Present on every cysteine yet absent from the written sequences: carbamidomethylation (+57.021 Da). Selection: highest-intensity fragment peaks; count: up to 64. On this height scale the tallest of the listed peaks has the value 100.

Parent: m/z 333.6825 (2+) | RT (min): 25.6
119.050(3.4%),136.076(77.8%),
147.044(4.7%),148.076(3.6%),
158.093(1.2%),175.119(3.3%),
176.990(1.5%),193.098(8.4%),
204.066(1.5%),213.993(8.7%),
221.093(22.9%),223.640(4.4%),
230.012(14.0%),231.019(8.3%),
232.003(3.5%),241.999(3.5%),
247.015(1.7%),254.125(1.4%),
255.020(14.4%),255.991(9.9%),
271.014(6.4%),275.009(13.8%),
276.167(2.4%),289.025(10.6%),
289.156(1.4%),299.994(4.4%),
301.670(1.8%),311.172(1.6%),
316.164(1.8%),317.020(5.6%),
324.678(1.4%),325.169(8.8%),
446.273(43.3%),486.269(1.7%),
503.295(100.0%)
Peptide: YGLGTR
P(correct): 75%
Fragment ions: y1 +R at 175.12, y2 +T at 276.17, y4 +LG at 446.27, y4^2 at 223.64, y5 +G at 503.30, b2 +YG at 221.09, y1-17 at 158.09, y5-17 at 486.27, b3-18 at 316.16, a2 at 193.10, p-18^2 at 324.68, p-17^2 at 325.17, Y immonium at 136.08

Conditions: Sample organism: Homo sapiens. enzyme=trypsin. The data were collected using HCD fragmentation.